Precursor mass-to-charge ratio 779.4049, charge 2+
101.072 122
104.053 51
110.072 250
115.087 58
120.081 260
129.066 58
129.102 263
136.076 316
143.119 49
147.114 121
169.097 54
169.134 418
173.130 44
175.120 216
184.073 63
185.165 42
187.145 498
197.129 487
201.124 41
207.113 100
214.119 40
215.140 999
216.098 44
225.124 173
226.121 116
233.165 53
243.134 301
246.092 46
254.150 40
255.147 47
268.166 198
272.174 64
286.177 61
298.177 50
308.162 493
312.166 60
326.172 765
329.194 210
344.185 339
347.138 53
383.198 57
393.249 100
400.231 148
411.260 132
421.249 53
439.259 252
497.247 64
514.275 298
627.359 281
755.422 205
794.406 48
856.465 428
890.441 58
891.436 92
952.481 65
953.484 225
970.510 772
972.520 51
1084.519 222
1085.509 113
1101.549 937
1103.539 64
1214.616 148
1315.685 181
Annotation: 175.12 (y1 +R); 272.17 (y2 +P); 329.19 (y3 +G); 400.23 (y4 +A); 514.28 (y5 +N); 627.36 (y6 +I); 755.42 (y7 +Q); 856.47 (y8 +T); 970.51 (y9 +N); 1101.55 (y10 +M); 1315.69 (y12 +TI); 243.13 (b2 +EI); 344.19 (b3 +T); 255.15 (y2-NH3); 312.17 (y3-NH3); 497.25 (y5-NH3); 953.48 (y9-NH3); 1084.52 (y10-NH3); 225.12 (b2-H2O); 326.17 (b3-H2O); 439.26 (b4-H2O); 215.14 (a2); 129.07 (int AG); 216.10 (int NT); 226.12 (int AGP); 246.09 (int MN); 347.14 (int MNT); 101.07 (imm(Q)); 104.05 (imm(M))
Best candidate: EITIMNTQINAGPR
Probability correct: 0.99
PTMs: none; Monoisotopic mass: 1556.7981 Da; Precursor mass error: -1.8 ppm; Intensity explained: 61%; Backbone bonds with an ion: 12 of 13; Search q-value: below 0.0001; Taxon: Neurospora crassa; Residues the ladder does not order: E1-I2

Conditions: Species: Neurospora crassa. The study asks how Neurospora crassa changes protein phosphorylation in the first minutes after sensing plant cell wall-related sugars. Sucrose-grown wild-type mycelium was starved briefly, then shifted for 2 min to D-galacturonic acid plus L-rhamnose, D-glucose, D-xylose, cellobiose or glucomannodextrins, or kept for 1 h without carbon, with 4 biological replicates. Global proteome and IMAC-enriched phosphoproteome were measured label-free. enzyme=trypsin. Data acquired on Q Exactive.